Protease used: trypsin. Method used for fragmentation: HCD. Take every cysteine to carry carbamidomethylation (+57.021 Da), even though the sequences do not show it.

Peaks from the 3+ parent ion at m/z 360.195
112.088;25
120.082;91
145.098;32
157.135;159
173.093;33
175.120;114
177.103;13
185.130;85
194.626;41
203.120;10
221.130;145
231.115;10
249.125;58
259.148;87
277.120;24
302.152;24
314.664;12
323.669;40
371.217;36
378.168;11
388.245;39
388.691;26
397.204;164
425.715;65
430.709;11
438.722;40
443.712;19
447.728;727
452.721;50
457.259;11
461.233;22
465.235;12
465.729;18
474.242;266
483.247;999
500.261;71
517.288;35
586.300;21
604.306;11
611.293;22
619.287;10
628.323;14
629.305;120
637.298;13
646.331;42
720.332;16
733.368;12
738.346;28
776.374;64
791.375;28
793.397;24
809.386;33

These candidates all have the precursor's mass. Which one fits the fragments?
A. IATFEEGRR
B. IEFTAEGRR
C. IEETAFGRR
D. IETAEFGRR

A, IATFEEGRR. Number of matched b and y ions: 12 for A, 7 for B, 5 for C and 5 for D.

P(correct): 99%
Peak labels:
y1	175.12
y3	388.25
y3++	194.63
y4	517.29
y4++	259.15
y5	646.33
y5++	323.67
y6	793.40
y6++	397.20
y7++	447.73
y8++	483.25
b2	185.13
y3-NH3	371.22
y4-NH3	500.26
y5-H2O	628.32
y5-NH3	629.31
y5-H2O++	314.66
y6-NH3	776.37
y6-NH3++	388.69
y7-H2O++	438.72
y8-H2O++	474.24
a2	157.14
int AT-CO	145.10
int AT	173.09
int TF-CO	221.13
int TF-H2O	231.12
int TF	249.13
int FE	277.12
int TFE	378.17
imm. R-NH3	112.09
imm. F	120.08